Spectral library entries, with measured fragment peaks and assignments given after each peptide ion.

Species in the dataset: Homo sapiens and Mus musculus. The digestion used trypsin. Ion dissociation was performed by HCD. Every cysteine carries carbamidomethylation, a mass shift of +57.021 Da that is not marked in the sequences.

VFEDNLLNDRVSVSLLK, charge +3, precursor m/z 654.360
Mz: 110.071 intensity: 0.08
Mz: 111.575 intensity: 0.02
Mz: 113.538 intensity: 0.02
Mz: 120.081 intensity: 1.00 id: immonium F
Mz: 127.086 intensity: 0.04
Mz: 129.102 intensity: 0.23 id: y1-H2O
Mz: 130.086 intensity: 0.13 id: y1-NH3
Mz: 136.075 intensity: 0.10
Mz: 141.103 intensity: 0.02
Mz: 143.119 intensity: 0.02
Mz: 147.112 intensity: 0.29 id: y1
Mz: 159.092 intensity: 0.03
Mz: 169.097 intensity: 0.02
Mz: 169.134 intensity: 0.04
Mz: 175.118 intensity: 0.05
Mz: 183.111 intensity: 0.02 id: SL-H2O internal
Mz: 185.165 intensity: 0.06
Mz: 187.143 intensity: 0.04 id: y3 2+
Mz: 197.129 intensity: 0.03
Mz: 199.181 intensity: 0.03
Mz: 200.140 intensity: 0.02
Mz: 201.123 intensity: 0.03 id: SL internal
Mz: 213.162 intensity: 0.03
Mz: 219.149 intensity: 0.77 id: a2
Mz: 226.119 intensity: 0.04
Mz: 227.067 intensity: 0.02 id: ED-H2O internal
Mz: 228.173 intensity: 0.02
Mz: 229.120 intensity: 0.02
Mz: 245.076 intensity: 0.02 id: ED internal
Mz: 247.144 intensity: 0.24 id: b2
Mz: 249.123 intensity: 0.08 id: FE-CO internal
Mz: 254.150 intensity: 0.03
Mz: 260.197 intensity: 0.17 id: y2
Mz: 277.118 intensity: 0.08 id: FE internal
Mz: 343.163 intensity: 0.02 id: DNL internal
Mz: 359.122 intensity: 0.05 id: EDN internal
Mz: 382.245 intensity: 0.03
Mz: 392.146 intensity: 0.03 id: FED internal
Mz: 398.721 intensity: 0.02
Mz: 426.199 intensity: 0.04
Mz: 428.261 intensity: 0.05
Mz: 444.206 intensity: 0.02
Mz: 460.315 intensity: 0.08 id: y4
Mz: 463.258 intensity: 0.06
Mz: 474.279 intensity: 0.02
Mz: 506.187 intensity: 0.02 id: FEDN internal
Mz: 543.280 intensity: 0.04
Mz: 548.290 intensity: 0.02
Mz: 565.829 intensity: 0.08 id: y10 2+
Mz: 619.295 intensity: 0.02
Mz: 622.376 intensity: 0.12 id: y11 2+
Mz: 645.314 intensity: 0.03
Mz: 646.415 intensity: 0.04 id: y6
Mz: 652.323 intensity: 0.03
Mz: 662.830 intensity: 0.05
Mz: 672.356 intensity: 0.03
Mz: 678.915 intensity: 0.07 id: y12 2+
Mz: 720.390 intensity: 0.03
Mz: 727.429 intensity: 0.03 id: y13-NH3 2+
Mz: 729.387 intensity: 0.10
Mz: 735.930 intensity: 0.16 id: y13 2+
Mz: 736.442 intensity: 0.11
Mz: 778.361 intensity: 0.03
Mz: 784.449 intensity: 0.03 id: y14-H2O 2+
Mz: 784.934 intensity: 0.05 id: y14-NH3 2+
Mz: 793.450 intensity: 0.43 id: y14 2+
Mz: 848.969 intensity: 0.13 id: y15-H2O 2+
Mz: 849.461 intensity: 0.15 id: y15-NH3 2+
Mz: 857.970 intensity: 0.93 id: y15 2+
Mz: 871.464 intensity: 0.04
Mz: 899.936 intensity: 0.02
Mz: 913.980 intensity: 0.03
Mz: 922.989 intensity: 0.05 id: y16-NH3 2+
Mz: 925.509 intensity: 0.22
Mz: 926.496 intensity: 0.04
Mz: 931.503 intensity: 0.53 id: y16 2+
Mz: 984.540 intensity: 0.05
Mz: 1080.550 intensity: 0.05
Mz: 1130.648 intensity: 0.06 id: y10
Mz: 1243.733 intensity: 0.04 id: y11
Mz: 1255.628 intensity: 0.04
Mz: 1324.675 intensity: 0.03
Mz: 1325.668 intensity: 0.03
Mz: 1326.690 intensity: 0.05
Mz: 1342.674 intensity: 0.06
Mz: 1343.656 intensity: 0.03
Mz: 1439.800 intensity: 0.03
Mz: 1455.754 intensity: 0.09
Mz: 1456.724 intensity: 0.08
Mz: 1568.819 intensity: 0.05
Mz: 1569.823 intensity: 0.06
Mz: 1586.861 intensity: 0.03
Mz: 1603.806 intensity: 0.03
Mz: 1715.925 intensity: 0.03
ID confidence: near certain

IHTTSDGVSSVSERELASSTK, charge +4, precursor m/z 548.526
Mz: 110.071 intensity: 0.14 id: immonium H
Mz: 127.087 intensity: 0.06
Mz: 129.102 intensity: 0.49 id: y1-H2O
Mz: 130.086 intensity: 0.17 id: y1-NH3
Mz: 131.081 intensity: 0.05 id: AS-CO internal
Mz: 132.173 intensity: 0.04
Mz: 139.051 intensity: 0.04
Mz: 147.076 intensity: 0.05 id: SS-CO internal
Mz: 147.112 intensity: 0.30 id: y1
Mz: 155.395 intensity: 0.04
Mz: 157.097 intensity: 0.07 id: GV internal
Mz: 157.134 intensity: 0.07 id: LA-CO internal
Mz: 159.076 intensity: 0.04 id: AS internal
Mz: 159.113 intensity: 0.08
Mz: 173.092 intensity: 0.05
Mz: 175.071 intensity: 0.04 id: SS internal
Mz: 175.119 intensity: 0.16
Mz: 180.102 intensity: 0.10
Mz: 185.128 intensity: 0.06 id: LA internal
Mz: 185.165 intensity: 0.04
Mz: 201.123 intensity: 0.05
Mz: 204.575 intensity: 0.04
Mz: 217.273 intensity: 0.03
Mz: 221.100 intensity: 0.04
Mz: 226.117 intensity: 0.05
Mz: 244.166 intensity: 0.05
Mz: 248.160 intensity: 0.08 id: y2
Mz: 251.150 intensity: 0.13 id: b2
Mz: 256.129 intensity: 0.06
Mz: 271.743 intensity: 0.04
Mz: 272.123 intensity: 0.04 id: DGV internal
Mz: 286.188 intensity: 0.08
Mz: 288.203 intensity: 0.17
Mz: 352.197 intensity: 0.07 id: b3
Mz: 383.196 intensity: 0.07
Mz: 392.199 intensity: 0.03
Mz: 422.228 intensity: 0.04 id: y4
Mz: 482.237 intensity: 0.08
Mz: 491.243 intensity: 0.08
Mz: 499.729 intensity: 0.05
Mz: 511.262 intensity: 0.05
Mz: 515.783 intensity: 0.09
Mz: 516.271 intensity: 0.05
Mz: 531.272 intensity: 0.05
Mz: 539.276 intensity: 0.07
Mz: 539.768 intensity: 0.13
Mz: 543.273 intensity: 0.09
Mz: 554.286 intensity: 0.27 id: y10 2+
Mz: 603.816 intensity: 0.19 id: y11 2+
Mz: 604.327 intensity: 0.16
Mz: 647.337 intensity: 0.30 id: y12 2+
Mz: 649.825 intensity: 0.04
Mz: 655.310 intensity: 0.06 id: b6
Mz: 672.842 intensity: 0.07
Mz: 673.335 intensity: 0.09
Mz: 681.846 intensity: 0.06 id: y13-H2O 2+
Mz: 682.356 intensity: 0.11
Mz: 690.851 intensity: 1.00 id: y13 2+
Mz: 694.327 intensity: 0.09
Mz: 712.326 intensity: 0.41 id: b7
Mz: 714.358 intensity: 0.06
Mz: 715.340 intensity: 0.04
Mz: 735.379 intensity: 0.06 id: y7
Mz: 735.875 intensity: 0.07
Mz: 739.376 intensity: 0.05
Mz: 744.375 intensity: 0.06
Mz: 749.369 intensity: 0.07
Mz: 772.911 intensity: 0.13
Mz: 811.381 intensity: 0.23
Mz: 833.426 intensity: 0.07
Mz: 834.441 intensity: 0.12
Mz: 853.398 intensity: 0.18
Mz: 870.442 intensity: 0.06
Mz: 959.492 intensity: 0.08
Mz: 1235.611 intensity: 0.05
ID confidence: near certain

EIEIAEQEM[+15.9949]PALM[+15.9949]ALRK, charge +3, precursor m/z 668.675
Mz: 110.071 intensity: 0.61
Mz: 120.081 intensity: 0.40
Mz: 129.066 intensity: 0.13
Mz: 129.102 intensity: 0.25 id: y1-H2O
Mz: 130.086 intensity: 0.09 id: y1-NH3
Mz: 136.076 intensity: 0.16
Mz: 147.113 intensity: 0.22 id: y1
Mz: 173.129 intensity: 0.10
Mz: 175.119 intensity: 0.18
Mz: 185.164 intensity: 0.08
Mz: 197.128 intensity: 0.51
Mz: 201.087 intensity: 0.10
Mz: 201.123 intensity: 0.33
Mz: 213.087 intensity: 0.19
Mz: 215.139 intensity: 1.00 id: a2
Mz: 217.133 intensity: 0.09
Mz: 225.123 intensity: 0.27 id: b2-H2O
Mz: 229.118 intensity: 0.36
Mz: 234.123 intensity: 0.21
Mz: 235.119 intensity: 0.25
Mz: 240.096 intensity: 0.07
Mz: 242.150 intensity: 0.11
Mz: 243.133 intensity: 0.29 id: b2
Mz: 245.126 intensity: 0.10
Mz: 258.106 intensity: 0.12
Mz: 262.116 intensity: 0.13
Mz: 303.208 intensity: 0.10 id: y2
Mz: 304.159 intensity: 0.08
Mz: 326.172 intensity: 0.08
Mz: 354.165 intensity: 0.23 id: b3-H2O
Mz: 358.212 intensity: 0.07
Mz: 360.159 intensity: 0.15
Mz: 364.178 intensity: 0.11
Mz: 372.177 intensity: 0.19 id: b3
Mz: 458.184 intensity: 0.07
Mz: 458.270 intensity: 0.12 id: y8 2+
Mz: 463.258 intensity: 0.07
Mz: 467.251 intensity: 0.08 id: b4-H2O
Mz: 487.340 intensity: 0.07 id: y4
Mz: 531.791 intensity: 0.07 id: y9 2+
Mz: 532.308 intensity: 0.07
Mz: 613.275 intensity: 0.11
Mz: 619.834 intensity: 0.11
Mz: 628.347 intensity: 0.10 id: y11-CH4SO 2+
Mz: 634.372 intensity: 0.09 id: y5
Mz: 651.343 intensity: 0.09 id: y11-H2O 2+
Mz: 651.837 intensity: 0.16 id: y11-NH3 2+
Mz: 658.828 intensity: 0.46
Mz: 659.329 intensity: 0.48
Mz: 660.343 intensity: 0.18 id: y11 2+
Mz: 683.861 intensity: 0.08
Mz: 692.867 intensity: 0.11 id: y12-CH4SO 2+
Mz: 696.365 intensity: 0.14
Mz: 700.359 intensity: 0.07
Mz: 704.355 intensity: 0.10
Mz: 724.867 intensity: 0.13 id: y12 2+
Mz: 727.299 intensity: 0.08
Mz: 728.388 intensity: 0.34 id: y13-CH4SO 2+
Mz: 735.388 intensity: 0.07
Mz: 744.425 intensity: 0.07
Mz: 745.436 intensity: 0.09
Mz: 747.427 intensity: 0.07
Mz: 760.376 intensity: 0.52 id: y13 2+
Mz: 761.367 intensity: 0.14
Mz: 767.389 intensity: 0.09
Mz: 784.926 intensity: 0.11 id: y14-CH4SO 2+
Mz: 801.447 intensity: 0.29
Mz: 802.450 intensity: 0.46
Mz: 811.409 intensity: 0.07
Mz: 816.445 intensity: 0.08
Mz: 816.924 intensity: 0.14 id: y14 2+
Mz: 817.435 intensity: 0.16
Mz: 831.381 intensity: 0.15
Mz: 840.404 intensity: 0.17
Mz: 849.448 intensity: 0.15 id: y15-CH4SO 2+
Mz: 851.549 intensity: 0.25 id: y8-CH4SO
Mz: 876.406 intensity: 0.53
Mz: 879.950 intensity: 0.07
Mz: 881.448 intensity: 0.14 id: y15 2+
Mz: 895.444 intensity: 0.08
Mz: 915.545 intensity: 0.66 id: y8
Mz: 948.506 intensity: 0.09
Mz: 949.522 intensity: 0.18
Mz: 953.476 intensity: 0.18
Mz: 959.445 intensity: 0.08
Mz: 975.472 intensity: 0.28
Mz: 998.586 intensity: 0.12 id: y9-CH4SO
Mz: 1005.540 intensity: 0.11
Mz: 1006.535 intensity: 0.42
Mz: 1009.468 intensity: 0.10
Mz: 1062.581 intensity: 0.10 id: y9
Mz: 1073.485 intensity: 0.11
Mz: 1075.549 intensity: 0.10
Mz: 1092.572 intensity: 0.12
Mz: 1093.570 intensity: 0.55
Mz: 1100.542 intensity: 0.19
Mz: 1106.520 intensity: 0.09
Mz: 1127.618 intensity: 0.09 id: y10-CH4SO
Mz: 1191.629 intensity: 0.10 id: y10
Mz: 1197.595 intensity: 0.16
ID confidence: near certain